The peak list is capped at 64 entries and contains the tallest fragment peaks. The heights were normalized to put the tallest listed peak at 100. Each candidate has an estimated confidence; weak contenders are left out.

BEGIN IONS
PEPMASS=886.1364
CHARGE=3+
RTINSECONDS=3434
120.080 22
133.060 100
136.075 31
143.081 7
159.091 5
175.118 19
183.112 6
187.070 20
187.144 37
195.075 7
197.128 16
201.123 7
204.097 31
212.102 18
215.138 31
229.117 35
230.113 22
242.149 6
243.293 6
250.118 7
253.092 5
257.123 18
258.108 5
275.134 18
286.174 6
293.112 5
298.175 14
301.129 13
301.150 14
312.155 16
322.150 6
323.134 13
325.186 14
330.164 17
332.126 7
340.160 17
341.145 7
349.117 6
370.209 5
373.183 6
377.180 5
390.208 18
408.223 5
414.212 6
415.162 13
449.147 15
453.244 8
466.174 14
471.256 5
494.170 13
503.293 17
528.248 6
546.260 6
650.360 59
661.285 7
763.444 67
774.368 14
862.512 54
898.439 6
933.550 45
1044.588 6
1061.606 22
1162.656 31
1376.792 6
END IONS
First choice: LDTLCDLYETLTITQAVIFINTR
Certainty: 0.50
Other candidates: LDTLCDLYETLTITQAVIFLNTR (0.50)
I/L variants: identical fragment masses.
Peak assignments (first sequence): [(120.080, "imm F"), (136.075, "imm Y"), (175.118, "y1"), (187.144, "internal-TL-CO"), (197.128, "internal-TL-H2O"), (201.123, "a2"), (212.102, "internal-TQ-H2O"), (215.138, "internal-TL"), (229.117, "b2"), (230.113, "internal-TQ"), (293.112, "internal-YE"), (301.150, "internal-TQA"), (312.155, "b3-H2O"), (330.164, "b3"), (332.126, "internal-LCD"), (373.183, "y3-NH3"), (390.208, "y3"), (503.293, "y4"), (528.248, "b5-H2O"), (546.260, "b5"), (650.360, "y5"), (661.285, "b6"), (763.444, "y6"), (774.368, "b7"), (862.512, "y7"), (933.550, "y8"), (1044.588, "y9-NH3"), (1061.606, "y9"), (1162.656, "y10"), (1376.792, "y12")]

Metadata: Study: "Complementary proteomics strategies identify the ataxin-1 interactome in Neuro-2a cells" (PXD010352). The sample originates from Mus musculus. Sample details: strain: Neuro-2a; material: cell lysate pulldown; genotype: GFP-ataxin-1[85Q] expression; treatment: arsenite; dose: 300 uM; time: 1 h arsenite after 24 h transfection; extract: GFP-trap pulldown. The digesting enzyme was trypsin. Instrument = Q Exactive.